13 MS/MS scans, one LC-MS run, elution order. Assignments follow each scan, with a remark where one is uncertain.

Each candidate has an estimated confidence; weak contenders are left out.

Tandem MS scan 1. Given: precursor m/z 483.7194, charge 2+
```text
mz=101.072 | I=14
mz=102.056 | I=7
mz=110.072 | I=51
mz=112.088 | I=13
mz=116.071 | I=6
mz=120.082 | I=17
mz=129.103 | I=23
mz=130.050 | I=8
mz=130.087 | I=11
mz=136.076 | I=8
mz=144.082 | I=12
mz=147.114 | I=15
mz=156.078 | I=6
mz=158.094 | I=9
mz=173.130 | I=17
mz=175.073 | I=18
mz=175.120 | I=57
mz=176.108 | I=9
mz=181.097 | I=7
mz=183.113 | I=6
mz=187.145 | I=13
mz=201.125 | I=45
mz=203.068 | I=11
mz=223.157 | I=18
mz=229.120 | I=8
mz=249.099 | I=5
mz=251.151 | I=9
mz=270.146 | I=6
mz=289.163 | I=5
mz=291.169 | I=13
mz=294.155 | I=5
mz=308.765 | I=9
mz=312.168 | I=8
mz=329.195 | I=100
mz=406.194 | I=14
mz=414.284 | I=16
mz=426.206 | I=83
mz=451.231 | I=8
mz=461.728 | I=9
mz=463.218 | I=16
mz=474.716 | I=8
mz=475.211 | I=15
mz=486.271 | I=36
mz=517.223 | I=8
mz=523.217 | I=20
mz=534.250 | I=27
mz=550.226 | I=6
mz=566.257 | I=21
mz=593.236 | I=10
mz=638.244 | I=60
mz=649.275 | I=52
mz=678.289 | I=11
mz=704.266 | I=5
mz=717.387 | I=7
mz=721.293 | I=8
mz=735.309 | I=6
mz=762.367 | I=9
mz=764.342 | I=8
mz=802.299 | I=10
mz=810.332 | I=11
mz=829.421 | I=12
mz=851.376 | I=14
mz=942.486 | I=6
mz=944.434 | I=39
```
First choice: DLQGSDGPR and a sodium ion in place of a proton (+21.982 Da), position not fixed by the fragments, probability 0.80; something else, probability 0.20
Measured neutral mass: 965.424 Da
Peak assignments:
ion	m/z
y1	175.12
y3	329.20
y8	829.42
b5	523.22
b6	638.24
y1-NH3	158.09
y3-NH3	312.17
prec-H2O++	474.72
prec-NH3++	475.21
immonium Q	101.07
immonium R-NH3	112.09

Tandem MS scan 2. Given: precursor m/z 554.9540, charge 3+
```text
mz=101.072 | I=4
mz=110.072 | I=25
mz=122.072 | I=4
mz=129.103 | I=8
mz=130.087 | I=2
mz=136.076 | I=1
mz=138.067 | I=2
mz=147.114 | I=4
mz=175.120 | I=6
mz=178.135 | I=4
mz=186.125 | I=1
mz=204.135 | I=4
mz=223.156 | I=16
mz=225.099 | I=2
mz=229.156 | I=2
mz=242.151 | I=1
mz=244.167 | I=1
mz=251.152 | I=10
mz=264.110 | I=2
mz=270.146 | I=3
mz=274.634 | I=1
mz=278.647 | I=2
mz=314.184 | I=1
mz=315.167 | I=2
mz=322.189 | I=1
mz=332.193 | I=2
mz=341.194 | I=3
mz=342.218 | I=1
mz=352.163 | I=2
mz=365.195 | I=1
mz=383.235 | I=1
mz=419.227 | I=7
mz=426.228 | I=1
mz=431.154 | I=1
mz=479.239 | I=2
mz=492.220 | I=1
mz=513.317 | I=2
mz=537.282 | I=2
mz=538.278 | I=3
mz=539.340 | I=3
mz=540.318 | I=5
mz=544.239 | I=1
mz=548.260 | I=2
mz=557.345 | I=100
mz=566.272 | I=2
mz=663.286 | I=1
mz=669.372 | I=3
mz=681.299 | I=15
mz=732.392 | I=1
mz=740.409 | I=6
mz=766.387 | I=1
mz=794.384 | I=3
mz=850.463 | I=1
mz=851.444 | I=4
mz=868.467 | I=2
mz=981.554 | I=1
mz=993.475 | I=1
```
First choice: HIGGNSDIQALHSQGK as its M+1 isotope, probability 0.99
Modified residues: none
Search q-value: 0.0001
Measured neutral mass: 1661.840 Da (M+1 peak)
Order taken from the database: H1-I2
Peak assignments:
ion	m/z
y1	147.11
y2	204.14
y3	332.19
y4	419.23
y5++	278.65
y6	669.37
y7	740.41
y8	868.47
y9	981.55
b2	251.15
b4	365.20
b5	479.24
b6	566.27
b7	681.30
b8	794.38
b10	993.48
y1-H2O	129.10
y1-NH3	130.09
y2-H2O	186.13
y3-H2O	314.18
y3-NH3	315.17
y5-H2O	538.28
y8-H2O	850.46
y8-NH3	851.44
y8-NH3++	426.23
b6-H2O	548.26
b6-H2O++	274.63
b7-H2O	663.29
a2	223.16
a8	766.39
int. HS	225.10
int. IQ	242.15
int. ALH	322.19
immonium Q	101.07
immonium H	110.07

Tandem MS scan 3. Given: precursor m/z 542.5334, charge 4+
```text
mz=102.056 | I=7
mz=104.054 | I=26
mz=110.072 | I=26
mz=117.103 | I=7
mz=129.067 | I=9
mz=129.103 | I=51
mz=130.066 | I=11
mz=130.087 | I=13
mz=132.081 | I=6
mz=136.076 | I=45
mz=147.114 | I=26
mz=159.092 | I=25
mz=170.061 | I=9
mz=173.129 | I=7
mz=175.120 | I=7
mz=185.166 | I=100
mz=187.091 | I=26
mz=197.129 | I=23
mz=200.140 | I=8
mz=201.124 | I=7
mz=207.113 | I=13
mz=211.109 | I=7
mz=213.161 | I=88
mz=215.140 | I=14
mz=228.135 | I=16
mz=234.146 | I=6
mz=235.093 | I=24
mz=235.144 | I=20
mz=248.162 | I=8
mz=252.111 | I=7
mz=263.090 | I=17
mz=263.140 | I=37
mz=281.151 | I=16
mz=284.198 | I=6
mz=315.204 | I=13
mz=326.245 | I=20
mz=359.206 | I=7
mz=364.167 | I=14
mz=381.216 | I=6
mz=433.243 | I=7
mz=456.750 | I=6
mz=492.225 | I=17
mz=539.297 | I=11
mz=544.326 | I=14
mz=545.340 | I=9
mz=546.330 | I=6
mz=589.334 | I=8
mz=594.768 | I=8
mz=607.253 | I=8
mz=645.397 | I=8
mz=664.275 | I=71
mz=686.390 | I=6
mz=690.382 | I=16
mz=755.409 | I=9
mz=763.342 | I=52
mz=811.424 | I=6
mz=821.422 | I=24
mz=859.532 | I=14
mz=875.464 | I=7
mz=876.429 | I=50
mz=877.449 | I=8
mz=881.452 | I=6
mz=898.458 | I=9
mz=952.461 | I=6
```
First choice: EIDGRPINLDMSTGKPHASK as its M+1 isotope, probability 0.60; something else, probability 0.40
Measured neutral mass: 2166.104 Da (M+1 peak)
Peak assignments:
ion	m/z
y1	147.11
y2	234.15
y5	539.30
y9++	456.75
y1-H2O	129.10
y1-NH3	130.09
b8-H2O	877.45
a1	102.06
a2	215.14
immonium M	104.05
immonium H	110.07

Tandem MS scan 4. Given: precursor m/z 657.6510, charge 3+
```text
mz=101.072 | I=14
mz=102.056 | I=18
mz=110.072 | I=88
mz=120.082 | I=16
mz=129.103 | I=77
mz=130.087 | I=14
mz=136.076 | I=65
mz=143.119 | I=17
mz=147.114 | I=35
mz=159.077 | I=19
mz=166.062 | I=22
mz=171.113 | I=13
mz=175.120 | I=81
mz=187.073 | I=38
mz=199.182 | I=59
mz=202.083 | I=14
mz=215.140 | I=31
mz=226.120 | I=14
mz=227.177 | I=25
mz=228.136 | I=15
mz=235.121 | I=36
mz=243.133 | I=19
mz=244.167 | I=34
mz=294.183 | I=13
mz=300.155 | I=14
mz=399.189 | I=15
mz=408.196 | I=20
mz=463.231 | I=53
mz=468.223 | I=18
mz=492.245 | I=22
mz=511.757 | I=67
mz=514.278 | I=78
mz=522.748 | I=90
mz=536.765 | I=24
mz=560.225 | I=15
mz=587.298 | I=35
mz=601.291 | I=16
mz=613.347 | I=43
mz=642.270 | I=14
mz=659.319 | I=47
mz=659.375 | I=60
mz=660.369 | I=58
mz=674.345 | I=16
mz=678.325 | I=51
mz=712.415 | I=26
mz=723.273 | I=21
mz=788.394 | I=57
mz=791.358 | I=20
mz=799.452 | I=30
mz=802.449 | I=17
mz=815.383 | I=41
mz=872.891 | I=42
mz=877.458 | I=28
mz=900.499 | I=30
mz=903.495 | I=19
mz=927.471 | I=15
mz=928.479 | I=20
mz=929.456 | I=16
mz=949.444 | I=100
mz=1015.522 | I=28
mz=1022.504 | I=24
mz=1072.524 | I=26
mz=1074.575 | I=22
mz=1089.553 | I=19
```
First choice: LLYGHLDDPHNQEIER with a sodium ion in place of a proton (+21.982 Da) (unlocalised), probability 0.40; something else, probability 0.60
Measured neutral mass: 1969.931 Da
Peak assignments:
ion	m/z
y1	175.12
y5	674.35
y6	788.39
y7++	463.23
y8	1022.50
y8++	511.76
y13++	791.36
y14++	872.89
b2	227.18
b8	949.44
a2	199.18
immonium Q	101.07
immonium E	102.06
immonium H	110.07
immonium Y	136.08

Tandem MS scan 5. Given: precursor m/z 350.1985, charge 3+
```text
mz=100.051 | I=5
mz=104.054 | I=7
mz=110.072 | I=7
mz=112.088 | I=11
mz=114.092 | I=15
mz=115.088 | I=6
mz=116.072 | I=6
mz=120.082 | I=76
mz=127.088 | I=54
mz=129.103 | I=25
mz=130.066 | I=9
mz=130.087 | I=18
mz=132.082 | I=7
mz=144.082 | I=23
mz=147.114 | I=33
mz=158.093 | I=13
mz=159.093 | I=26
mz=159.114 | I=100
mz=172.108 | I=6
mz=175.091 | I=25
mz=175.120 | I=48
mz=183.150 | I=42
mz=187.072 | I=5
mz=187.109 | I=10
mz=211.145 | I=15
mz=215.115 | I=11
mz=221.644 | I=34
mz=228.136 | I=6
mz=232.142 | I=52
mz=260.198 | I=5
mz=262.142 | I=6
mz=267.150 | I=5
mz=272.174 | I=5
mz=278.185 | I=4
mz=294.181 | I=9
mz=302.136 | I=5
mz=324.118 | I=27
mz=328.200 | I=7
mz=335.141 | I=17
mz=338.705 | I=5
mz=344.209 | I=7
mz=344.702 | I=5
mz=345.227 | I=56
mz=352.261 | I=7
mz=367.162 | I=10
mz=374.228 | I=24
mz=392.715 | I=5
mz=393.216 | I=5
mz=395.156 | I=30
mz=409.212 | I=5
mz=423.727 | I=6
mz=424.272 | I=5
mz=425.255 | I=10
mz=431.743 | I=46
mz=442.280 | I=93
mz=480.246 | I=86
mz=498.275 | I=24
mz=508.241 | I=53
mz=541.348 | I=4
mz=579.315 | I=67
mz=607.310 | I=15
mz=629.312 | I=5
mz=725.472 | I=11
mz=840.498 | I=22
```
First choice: SVDALVPIGR and a sodium ion in place of a proton (+21.982 Da), position not fixed by the fragments, probability 0.90
Measured neutral mass: 1047.574 Da
Peak assignments:
ion	m/z
y1	175.12
y2	232.14
y3	345.23
y4	442.28
y4++	221.64
y5	541.35
y7	725.47
y8++	431.74
b2	187.11
b3	324.12
b4	395.16
b5	508.24
b6	607.31
y1-NH3	158.09
y2-NH3	215.12
y3-NH3	328.20
y4-H2O	424.27
y4-NH3	425.26
a2	159.11
a4	367.16
a5	480.25
a6	579.32
int. PI-CO	183.15
int. PI	211.15
immonium R-NH3	112.09

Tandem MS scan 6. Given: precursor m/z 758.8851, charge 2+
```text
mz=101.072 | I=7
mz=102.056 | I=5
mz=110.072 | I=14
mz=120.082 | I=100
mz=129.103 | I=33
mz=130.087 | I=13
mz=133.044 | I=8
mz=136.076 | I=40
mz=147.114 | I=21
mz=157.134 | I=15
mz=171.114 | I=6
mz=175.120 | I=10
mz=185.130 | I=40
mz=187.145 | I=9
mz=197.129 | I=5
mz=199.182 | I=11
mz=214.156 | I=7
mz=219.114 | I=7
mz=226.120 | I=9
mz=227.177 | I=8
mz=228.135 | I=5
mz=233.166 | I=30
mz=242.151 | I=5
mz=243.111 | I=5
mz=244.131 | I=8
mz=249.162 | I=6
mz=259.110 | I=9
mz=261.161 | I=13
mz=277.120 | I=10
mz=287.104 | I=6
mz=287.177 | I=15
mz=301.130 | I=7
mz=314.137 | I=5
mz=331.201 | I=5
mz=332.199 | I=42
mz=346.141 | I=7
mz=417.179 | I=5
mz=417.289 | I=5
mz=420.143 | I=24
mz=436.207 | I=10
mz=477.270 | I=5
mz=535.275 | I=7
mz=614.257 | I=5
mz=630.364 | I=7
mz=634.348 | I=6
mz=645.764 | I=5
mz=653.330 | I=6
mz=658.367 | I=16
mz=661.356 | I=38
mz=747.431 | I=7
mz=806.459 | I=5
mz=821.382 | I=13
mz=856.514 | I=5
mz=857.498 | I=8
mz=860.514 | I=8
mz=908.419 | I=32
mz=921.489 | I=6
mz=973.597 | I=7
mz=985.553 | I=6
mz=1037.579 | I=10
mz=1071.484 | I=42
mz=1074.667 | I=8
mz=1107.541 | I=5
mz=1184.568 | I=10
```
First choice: LAFIYSC[Carbamidomethyl]PSGSSVK as its M+1 isotope, probability 0.99
Modified residues: carbamidomethylation on C7
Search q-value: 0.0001
Measured neutral mass: 1515.756 Da (M+1 peak)
Order taken from the database: L1-A2, P8-S9, G10-V13
Peak assignments:
ion	m/z
y1	147.11
y5	477.27
y7	661.36
y8	821.38
y9	908.42
y10	1071.48
y11	1184.57
b2	185.13
b3	332.20
y1-H2O	129.10
y1-NH3	130.09
a2	157.13
int. AF	219.11
int. FI-CO	233.17
int. FI	261.16
immonium F	120.08
immonium C(cam)	133.04
immonium Y	136.08

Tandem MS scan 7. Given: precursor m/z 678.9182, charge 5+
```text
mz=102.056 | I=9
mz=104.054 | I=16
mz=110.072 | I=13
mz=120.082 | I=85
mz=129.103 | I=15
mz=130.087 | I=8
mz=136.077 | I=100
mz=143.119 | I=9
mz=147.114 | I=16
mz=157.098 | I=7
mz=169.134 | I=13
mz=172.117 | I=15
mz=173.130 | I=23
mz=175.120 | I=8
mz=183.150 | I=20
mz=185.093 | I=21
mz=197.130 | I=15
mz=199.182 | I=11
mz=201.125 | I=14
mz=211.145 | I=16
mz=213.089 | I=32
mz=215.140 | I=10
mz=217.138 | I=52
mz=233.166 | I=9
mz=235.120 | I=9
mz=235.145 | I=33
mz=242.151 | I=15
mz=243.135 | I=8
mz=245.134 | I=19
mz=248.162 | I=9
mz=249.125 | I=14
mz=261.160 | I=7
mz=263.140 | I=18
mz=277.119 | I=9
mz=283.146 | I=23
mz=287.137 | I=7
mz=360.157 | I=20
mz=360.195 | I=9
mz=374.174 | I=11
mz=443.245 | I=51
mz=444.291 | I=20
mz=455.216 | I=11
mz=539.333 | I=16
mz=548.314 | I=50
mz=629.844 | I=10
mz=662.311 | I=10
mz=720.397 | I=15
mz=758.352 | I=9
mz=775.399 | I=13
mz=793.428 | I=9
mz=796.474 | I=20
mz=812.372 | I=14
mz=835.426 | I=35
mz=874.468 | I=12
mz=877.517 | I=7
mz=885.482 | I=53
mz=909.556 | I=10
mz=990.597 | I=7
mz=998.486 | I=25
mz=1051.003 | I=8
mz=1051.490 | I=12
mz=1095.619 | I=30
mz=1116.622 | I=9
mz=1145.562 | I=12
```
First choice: MLEFYTGLYGNPHSSTHAYGWETDKEVEK as its M+1 isotope, probability 0.55; something else, probability 0.45
Measured neutral mass: 3389.555 Da (M+1 peak)
Peak assignments:
ion	m/z
y1	147.11
y21+++	812.37
b2	245.13
b3	374.17
y1-H2O	129.10
y1-NH3	130.09
y9-H2O	1145.56
a2	217.14
immonium E	102.06
immonium M	104.05
immonium H	110.07
immonium F	120.08
immonium Y	136.08

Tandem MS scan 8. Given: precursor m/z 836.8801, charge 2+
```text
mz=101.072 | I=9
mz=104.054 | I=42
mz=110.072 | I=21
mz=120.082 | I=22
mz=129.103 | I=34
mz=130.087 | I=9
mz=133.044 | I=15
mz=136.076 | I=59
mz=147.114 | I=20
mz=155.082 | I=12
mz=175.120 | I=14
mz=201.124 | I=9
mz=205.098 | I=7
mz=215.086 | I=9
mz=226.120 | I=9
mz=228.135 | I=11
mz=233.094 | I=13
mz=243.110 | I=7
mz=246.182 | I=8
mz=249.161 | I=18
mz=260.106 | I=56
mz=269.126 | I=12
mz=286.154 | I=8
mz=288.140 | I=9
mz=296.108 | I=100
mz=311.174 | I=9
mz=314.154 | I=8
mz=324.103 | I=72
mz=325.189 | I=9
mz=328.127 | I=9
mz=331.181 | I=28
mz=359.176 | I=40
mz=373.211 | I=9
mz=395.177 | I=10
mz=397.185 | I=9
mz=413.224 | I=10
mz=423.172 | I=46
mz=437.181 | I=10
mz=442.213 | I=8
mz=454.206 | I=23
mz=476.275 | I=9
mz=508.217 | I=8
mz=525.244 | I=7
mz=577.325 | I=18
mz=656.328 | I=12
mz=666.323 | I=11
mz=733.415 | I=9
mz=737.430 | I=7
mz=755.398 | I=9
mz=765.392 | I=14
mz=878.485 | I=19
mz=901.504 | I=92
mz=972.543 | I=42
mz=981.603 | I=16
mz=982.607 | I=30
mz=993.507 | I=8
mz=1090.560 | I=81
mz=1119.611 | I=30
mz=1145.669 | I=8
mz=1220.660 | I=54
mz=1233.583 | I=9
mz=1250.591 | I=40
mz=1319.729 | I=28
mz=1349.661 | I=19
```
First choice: C[Carbamidomethyl]YVC[Carbamidomethyl]PDIVQEFSR, probability 0.99
Modified residues: carbamidomethylation on C1 and carbamidomethylation on C4
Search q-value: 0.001
Measured neutral mass: 1671.746 Da
Order taken from the database: C1-Y2, Q9-S12
Peak assignments:
ion	m/z
y1	175.12
y5	666.32
y6	765.39
y7	878.49
y8	993.51
y9	1090.56
y10	1250.59
y11	1349.66
b2	324.10
b3	423.17
a1	133.04
a2	296.11
a3	395.18
immonium Q	101.07
immonium F	120.08
immonium Y	136.08

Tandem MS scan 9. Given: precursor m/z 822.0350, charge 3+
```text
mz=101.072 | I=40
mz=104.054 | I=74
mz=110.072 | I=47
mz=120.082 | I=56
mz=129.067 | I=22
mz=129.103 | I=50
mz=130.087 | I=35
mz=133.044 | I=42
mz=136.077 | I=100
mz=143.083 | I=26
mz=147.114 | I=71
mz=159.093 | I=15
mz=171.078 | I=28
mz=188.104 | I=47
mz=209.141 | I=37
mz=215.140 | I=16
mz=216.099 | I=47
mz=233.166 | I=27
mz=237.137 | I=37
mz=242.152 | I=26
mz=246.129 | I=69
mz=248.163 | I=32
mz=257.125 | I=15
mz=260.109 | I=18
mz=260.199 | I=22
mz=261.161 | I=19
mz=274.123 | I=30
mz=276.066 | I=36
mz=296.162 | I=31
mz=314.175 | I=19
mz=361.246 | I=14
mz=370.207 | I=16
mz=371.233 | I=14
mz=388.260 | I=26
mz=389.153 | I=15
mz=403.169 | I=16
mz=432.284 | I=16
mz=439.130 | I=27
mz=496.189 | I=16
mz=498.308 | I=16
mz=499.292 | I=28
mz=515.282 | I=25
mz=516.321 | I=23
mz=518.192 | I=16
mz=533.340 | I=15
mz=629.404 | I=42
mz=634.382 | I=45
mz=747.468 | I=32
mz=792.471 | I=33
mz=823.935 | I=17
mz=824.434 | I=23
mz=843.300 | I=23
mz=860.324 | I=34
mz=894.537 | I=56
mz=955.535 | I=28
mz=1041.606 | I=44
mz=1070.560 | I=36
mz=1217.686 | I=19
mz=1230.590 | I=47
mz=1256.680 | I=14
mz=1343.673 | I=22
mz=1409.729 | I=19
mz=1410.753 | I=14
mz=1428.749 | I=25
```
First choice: C[Carbamidomethyl]LEDNGGNMQIC[Carbamidomethyl]DYYLQQLK as its M+2 isotope, probability 0.95
Modified residues: carbamidomethylation on C1 and carbamidomethylation on C12
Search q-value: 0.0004
Measured neutral mass: 2463.083 Da (M+2 peak)
Order taken from the database: C1-L2, N5-N8, M9-Q10
Peak assignments:
ion	m/z
y1	147.11
y2	260.20
y3	388.26
y4	516.32
y5	629.40
y6	792.47
y7	955.54
y8	1070.56
y9	1230.59
y10	1343.67
b2	274.12
b3	403.17
b4	518.19
b8	860.32
y1-H2O	129.10
y1-NH3	130.09
y3-NH3	371.23
y4-H2O	498.31
y4-NH3	499.29
b8-NH3	843.30
a1	133.04
a2	246.13
int. QI	242.15
int. QQ	257.13
int. MQ	260.11
int. C[Carbamidomethyl]D	276.07
int. IC[Carbamidomethyl]D	389.15
int. C[Carbamidomethyl]DY	439.13
immonium Q	101.07
immonium M	104.05
immonium Y	136.08

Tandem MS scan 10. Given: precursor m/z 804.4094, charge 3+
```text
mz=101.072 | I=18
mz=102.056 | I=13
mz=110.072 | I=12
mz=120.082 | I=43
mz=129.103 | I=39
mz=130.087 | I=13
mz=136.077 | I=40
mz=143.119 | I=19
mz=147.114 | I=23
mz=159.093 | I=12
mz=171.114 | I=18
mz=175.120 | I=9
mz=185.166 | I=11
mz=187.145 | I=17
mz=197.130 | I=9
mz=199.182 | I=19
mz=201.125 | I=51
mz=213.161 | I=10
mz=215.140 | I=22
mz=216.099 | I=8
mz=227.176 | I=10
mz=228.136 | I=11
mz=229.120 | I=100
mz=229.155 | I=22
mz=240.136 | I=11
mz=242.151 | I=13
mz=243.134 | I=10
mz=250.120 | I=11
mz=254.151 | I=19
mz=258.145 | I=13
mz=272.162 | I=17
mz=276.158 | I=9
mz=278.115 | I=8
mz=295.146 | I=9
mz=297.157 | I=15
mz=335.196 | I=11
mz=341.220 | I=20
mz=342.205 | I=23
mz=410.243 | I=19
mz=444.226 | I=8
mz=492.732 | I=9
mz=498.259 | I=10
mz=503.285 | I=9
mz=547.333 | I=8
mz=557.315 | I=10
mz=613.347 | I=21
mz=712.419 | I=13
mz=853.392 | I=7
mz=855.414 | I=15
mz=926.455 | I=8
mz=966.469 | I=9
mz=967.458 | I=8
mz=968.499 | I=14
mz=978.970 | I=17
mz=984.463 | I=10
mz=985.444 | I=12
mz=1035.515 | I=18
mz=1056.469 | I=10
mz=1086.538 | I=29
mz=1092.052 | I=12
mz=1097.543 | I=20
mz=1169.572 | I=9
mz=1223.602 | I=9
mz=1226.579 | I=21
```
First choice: VEILDDFVEKHPEELDNIEK, probability 0.90
Modified residues: none
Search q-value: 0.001
Measured neutral mass: 2410.206 Da
Order taken from the database: V1-E2, D5-K10, P12-D16, N17-I18
Peak assignments:
ion	m/z
y1	147.11
y2	276.16
y4	503.29
y9	1086.54
y10	1223.60
y16++	978.97
y17++	1035.52
y18++	1092.05
b2	229.12
b3	342.21
y1-H2O	129.10
y1-NH3	130.09
y2-H2O	258.15
a2	201.13
immonium E	102.06
immonium H	110.07
immonium F	120.08

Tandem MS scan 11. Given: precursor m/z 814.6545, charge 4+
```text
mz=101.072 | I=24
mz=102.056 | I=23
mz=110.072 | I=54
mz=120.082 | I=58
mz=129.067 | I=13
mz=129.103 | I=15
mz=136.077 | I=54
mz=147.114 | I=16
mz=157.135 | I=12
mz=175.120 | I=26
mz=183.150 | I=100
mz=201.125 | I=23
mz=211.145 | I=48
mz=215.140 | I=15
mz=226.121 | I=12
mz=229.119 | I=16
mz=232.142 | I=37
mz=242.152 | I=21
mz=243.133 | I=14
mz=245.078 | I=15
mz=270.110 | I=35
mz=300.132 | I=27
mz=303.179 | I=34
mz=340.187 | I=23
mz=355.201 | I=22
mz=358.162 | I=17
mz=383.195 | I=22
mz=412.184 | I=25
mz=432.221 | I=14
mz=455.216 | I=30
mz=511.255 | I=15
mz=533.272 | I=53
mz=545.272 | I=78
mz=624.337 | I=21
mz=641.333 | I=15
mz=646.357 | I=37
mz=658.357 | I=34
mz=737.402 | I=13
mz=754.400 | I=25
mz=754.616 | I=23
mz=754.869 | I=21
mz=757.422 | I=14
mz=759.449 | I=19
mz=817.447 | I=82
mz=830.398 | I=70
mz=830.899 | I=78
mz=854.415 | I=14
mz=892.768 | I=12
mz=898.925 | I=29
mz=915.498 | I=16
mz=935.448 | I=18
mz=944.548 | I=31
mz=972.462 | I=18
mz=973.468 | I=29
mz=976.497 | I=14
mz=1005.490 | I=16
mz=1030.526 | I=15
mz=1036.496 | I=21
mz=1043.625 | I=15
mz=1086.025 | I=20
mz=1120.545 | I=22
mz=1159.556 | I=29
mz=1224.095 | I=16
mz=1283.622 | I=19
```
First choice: no confident match
Measured neutral mass: 3254.589 Da

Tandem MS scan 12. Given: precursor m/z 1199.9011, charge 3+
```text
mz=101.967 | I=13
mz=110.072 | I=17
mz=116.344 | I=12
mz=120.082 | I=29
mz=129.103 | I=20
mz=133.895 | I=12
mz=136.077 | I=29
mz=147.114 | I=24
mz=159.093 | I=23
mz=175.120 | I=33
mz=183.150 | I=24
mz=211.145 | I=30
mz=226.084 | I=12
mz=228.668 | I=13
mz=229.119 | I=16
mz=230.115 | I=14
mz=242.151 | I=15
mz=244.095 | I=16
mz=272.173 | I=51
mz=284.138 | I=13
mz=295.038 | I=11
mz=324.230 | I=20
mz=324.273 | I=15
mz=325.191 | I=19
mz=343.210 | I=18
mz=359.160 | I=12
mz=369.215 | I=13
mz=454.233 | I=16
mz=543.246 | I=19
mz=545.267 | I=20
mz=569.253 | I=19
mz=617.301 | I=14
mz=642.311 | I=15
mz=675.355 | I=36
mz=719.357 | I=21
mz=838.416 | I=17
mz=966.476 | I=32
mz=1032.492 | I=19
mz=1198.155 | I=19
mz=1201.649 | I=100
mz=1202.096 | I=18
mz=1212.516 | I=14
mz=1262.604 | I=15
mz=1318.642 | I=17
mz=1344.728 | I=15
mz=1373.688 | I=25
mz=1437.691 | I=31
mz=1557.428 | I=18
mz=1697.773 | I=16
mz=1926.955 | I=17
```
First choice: DALNEYPNLEDLVWTQEEPLNM[Oxidation]GAYNFAAPR as its M+1 isotope, probability 0.85; something else, probability 0.15
Modified residues: oxidation on M22
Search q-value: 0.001
Measured neutral mass: 3596.681 Da (M+1 peak)
Order taken from the database: D1-E5, Y6-E18, P19-M22, G23-A24, N26-A28
Peak assignments:
ion	m/z
y1	175.12
y2	272.17
y3	343.21
y6	675.36
y7	838.42
y9	966.48
y13	1437.69
y13++	719.36
b5	543.25
int. TQE	359.16
int. PNLE	454.23
immonium F	120.08
immonium Y	136.08
immonium W	159.09

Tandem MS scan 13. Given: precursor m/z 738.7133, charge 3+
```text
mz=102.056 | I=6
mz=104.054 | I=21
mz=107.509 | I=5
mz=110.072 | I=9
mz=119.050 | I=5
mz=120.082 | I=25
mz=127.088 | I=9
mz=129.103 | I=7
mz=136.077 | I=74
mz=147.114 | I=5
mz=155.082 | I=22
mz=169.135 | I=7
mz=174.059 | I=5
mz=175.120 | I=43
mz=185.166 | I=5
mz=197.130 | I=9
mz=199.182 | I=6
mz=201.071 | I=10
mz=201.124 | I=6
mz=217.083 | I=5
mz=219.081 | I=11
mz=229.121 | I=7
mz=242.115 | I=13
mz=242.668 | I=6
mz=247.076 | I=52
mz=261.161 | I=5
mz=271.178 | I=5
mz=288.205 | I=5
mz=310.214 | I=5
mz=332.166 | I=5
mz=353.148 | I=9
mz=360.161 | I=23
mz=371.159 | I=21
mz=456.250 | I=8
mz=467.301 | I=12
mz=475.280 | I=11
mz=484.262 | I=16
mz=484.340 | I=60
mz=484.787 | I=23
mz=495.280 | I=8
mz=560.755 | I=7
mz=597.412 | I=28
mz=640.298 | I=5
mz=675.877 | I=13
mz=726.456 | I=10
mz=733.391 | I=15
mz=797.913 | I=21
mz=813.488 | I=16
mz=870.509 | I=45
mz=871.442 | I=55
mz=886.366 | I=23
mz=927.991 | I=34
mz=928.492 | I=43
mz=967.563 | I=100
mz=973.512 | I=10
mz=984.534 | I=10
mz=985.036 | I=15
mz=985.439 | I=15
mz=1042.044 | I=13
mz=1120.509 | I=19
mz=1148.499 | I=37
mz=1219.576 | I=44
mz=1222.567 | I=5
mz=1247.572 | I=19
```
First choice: MDILFEDVYVPGSEIPVLR + a sodium ion in place of a proton (+21.982 Da) (site open), probability 0.90
Measured neutral mass: 2213.118 Da
Peak assignments:
ion	m/z
y1	175.12
y2	288.21
y4++	242.67
y5	597.41
y6	726.46
y7	813.49
y8	870.51
y9	967.56
y13++	733.39
y14++	797.91
y15++	871.44
y16++	927.99
y17++	984.53
y18++	1042.04
b2	247.08
b3	360.16
b7	886.37
b8	985.44
b9	1148.50
b10	1247.57
y2-NH3	271.18
y4-NH3	467.30
y9-H2O++	475.28
a2	219.08
a3	332.17
a9	1120.51
a10	1219.58
int. PG-CO	127.09
int. PG	155.08
int. VP-CO	169.14
int. VP	197.13
int. DI-CO	201.12
int. SE	217.08
int. DI	229.12
int. PGS	242.12
int. LF	261.16
int. IPV	310.21
int. PGSE	371.16
immonium E	102.06
immonium M	104.05
immonium F	120.08
immonium Y	136.08
y16++ isotope	928.49
y17++ isotope	985.04

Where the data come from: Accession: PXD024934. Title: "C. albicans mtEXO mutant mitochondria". Sample from Candida albicans. The sample: material: isolated mitochondria; extract: FASP trypsin digest. Proteolysis was carried out with trypsin. MS2 spectra: HCD, acquired on LTQ Orbitrap Elite.